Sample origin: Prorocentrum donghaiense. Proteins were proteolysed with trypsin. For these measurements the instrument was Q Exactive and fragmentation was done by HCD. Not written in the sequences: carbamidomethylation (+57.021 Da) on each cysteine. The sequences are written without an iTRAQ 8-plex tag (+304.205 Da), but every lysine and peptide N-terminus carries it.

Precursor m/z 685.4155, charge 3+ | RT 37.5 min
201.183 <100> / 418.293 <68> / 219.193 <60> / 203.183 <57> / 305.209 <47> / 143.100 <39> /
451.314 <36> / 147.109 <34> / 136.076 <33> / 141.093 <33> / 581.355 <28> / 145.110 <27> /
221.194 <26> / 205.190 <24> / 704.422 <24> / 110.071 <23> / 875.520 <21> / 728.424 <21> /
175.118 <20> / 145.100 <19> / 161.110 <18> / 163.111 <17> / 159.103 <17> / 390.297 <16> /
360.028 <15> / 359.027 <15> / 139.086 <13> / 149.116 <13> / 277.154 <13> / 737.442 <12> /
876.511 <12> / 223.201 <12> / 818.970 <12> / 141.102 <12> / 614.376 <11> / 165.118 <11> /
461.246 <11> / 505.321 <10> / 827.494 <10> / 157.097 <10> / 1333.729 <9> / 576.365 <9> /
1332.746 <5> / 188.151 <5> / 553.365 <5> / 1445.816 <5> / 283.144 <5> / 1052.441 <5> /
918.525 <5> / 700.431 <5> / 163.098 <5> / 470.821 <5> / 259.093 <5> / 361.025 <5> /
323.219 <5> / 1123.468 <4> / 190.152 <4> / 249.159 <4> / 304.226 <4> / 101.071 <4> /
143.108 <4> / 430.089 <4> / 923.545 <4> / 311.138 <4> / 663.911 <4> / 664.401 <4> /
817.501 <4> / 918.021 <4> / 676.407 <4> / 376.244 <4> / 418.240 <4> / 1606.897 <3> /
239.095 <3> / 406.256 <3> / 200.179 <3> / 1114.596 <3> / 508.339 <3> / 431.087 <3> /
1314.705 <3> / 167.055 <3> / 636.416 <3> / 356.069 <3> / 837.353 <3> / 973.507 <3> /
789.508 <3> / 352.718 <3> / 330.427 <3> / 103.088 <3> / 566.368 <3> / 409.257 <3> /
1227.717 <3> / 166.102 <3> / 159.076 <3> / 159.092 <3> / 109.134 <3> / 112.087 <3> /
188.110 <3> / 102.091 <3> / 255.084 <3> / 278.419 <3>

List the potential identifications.
IYFVTGEGKK (probable, 95%)

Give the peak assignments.
mz,ion
451.31,y1
470.82,y3++
614.38,y6++
663.91,y7++
737.44,y8++
818.97,y9++
418.29,b1
581.36,b2
728.42,b3
827.49,b4
1114.60,b7
390.30,a1
553.37,a2
700.43,a3
136.08,immonium Y
305.21,whole tag